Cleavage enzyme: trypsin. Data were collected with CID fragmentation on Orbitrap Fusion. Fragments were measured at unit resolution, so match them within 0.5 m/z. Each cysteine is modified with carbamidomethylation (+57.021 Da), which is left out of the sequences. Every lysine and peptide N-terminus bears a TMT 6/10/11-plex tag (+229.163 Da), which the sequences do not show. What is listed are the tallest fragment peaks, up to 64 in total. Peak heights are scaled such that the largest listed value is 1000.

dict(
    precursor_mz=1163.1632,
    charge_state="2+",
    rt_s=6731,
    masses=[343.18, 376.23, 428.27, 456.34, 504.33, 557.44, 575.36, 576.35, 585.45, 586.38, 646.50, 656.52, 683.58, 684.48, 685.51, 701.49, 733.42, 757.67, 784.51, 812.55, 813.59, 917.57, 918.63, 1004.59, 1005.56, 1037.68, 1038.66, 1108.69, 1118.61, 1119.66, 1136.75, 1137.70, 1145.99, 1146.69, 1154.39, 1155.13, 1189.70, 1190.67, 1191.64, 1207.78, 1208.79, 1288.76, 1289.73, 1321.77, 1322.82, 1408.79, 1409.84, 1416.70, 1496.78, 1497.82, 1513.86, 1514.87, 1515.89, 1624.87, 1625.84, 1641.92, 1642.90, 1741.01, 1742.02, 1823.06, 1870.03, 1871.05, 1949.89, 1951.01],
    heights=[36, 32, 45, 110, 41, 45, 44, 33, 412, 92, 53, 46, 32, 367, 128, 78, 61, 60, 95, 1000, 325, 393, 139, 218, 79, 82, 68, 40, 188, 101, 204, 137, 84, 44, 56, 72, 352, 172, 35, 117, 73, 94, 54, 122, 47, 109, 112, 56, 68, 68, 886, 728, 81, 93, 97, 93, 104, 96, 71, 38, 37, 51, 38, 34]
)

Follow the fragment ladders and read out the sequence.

Precursor neutral mass is 2324.312 Da (m/z 1163.1632, charge state 2+).

y ions read from the C-terminal end; the starting point is water plus a proton (19.018):
y1 376.23: +357.21 = K(+229.16)
y2 504.33: +128.10 = Q
y3 575.36: +71.03 = A
y4 646.50: +71.14 = A
y5 733.42: +86.92 = S
y7 917.57: +184.15 = possibly A + L/I, or P + S
y8 1004.59: +87.02 = S
y9 1118.61: +114.02 = N
y10 1189.70: +71.09 = A
y11 1288.76: +99.06 = V
y12 1416.70: +127.94 = Q
y13 1513.86: +97.16 = P
y14 1641.92: +128.06 = Q
y15 1741.01: +99.09 = V
y16 1870.03: +129.02 = E
Last y -> MH+ (whole peptide): 455.29 = possibly E + P, or L/I + L/I, after taking off the terminal +229.16

b ions, from the N-terminus, starting at a proton (1.007):
b1 343.18: +342.17 = L/I with the terminal +229.16
b2 456.34: +113.16 = L/I
b3 585.45: +129.11 = E
b4 684.48: +99.03 = V
b5 812.55: +128.07 = Q
b7 1037.68: +225.13 = possibly P + Q
b8 1136.75: +99.07 = V
b9 1207.78: +71.03 = A
b10 1321.77: +113.99 = N
b11 1408.79: +87.02 = S

Together the steps give LLEVQPQVANS[184.15]SAAQK, with each open stretch written as its mass. L = Leu or Ile.

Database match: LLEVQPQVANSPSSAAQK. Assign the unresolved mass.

184.15 Da is PS, whose residues add up to 184.085.
The peptide's calculated mass is 2324.311 Da.

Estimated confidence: 0.99
Ions assigned:
| m/z | ion |
|---|---|
| 343.18 | b1 |
| 376.23 | y1 |
| 428.27 | a2 |
| 456.34 | b2 |
| 504.33 | y2 |
| 575.36 | y3 |
| 585.45 | b3 |
| 586.38 | b3 M+1 |
| 646.50 | y4 |
| 656.52 | a4 |
| 684.48 | b4 |
| 685.51 | b4 M+1 |
| 733.42 | y5 |
| 757.67 | y13++ |
| 784.51 | a5 |
| 812.55 | b5 |
| 813.59 | b5 M+1 |
| 917.57 | y7 |
| 918.63 | y7 M+1 |
| 1004.59 | y8 |
| 1005.56 | y8 M+1 |
| 1037.68 | b7 |
| 1038.66 | b7 M+1 |
| 1108.69 | a8 |
| 1118.61 | y9 |
| 1136.75 | b8 |
| 1137.70 | b8 M+1 |
| 1154.39 | p-H2O++ |
| 1189.70 | y10 |
| 1190.67 | y10 M+1 |
| 1207.78 | b9 |
| 1208.79 | b9 M+1 |
| 1288.76 | y11 |
| 1289.73 | y11 M+1 |
| 1321.77 | b10 |
| 1322.82 | b10 M+1 |
| 1408.79 | b11 |
| 1409.84 | b11 M+1 |
| 1416.70 | y12 |
| 1496.78 | y13-NH3 |
| 1497.82 | y13-NH3 M+1 |
| 1513.86 | y13 |
| 1514.87 | y13 M+1 |
| 1624.87 | y14-NH3 |
| 1625.84 | y14-NH3 M+1 |
| 1641.92 | y14 |
| 1642.90 | y14 M+1 |
| 1741.01 | y15 |
| 1742.02 | y15 M+1 |
| 1870.03 | y16 |
| 1871.05 | y16 M+1 |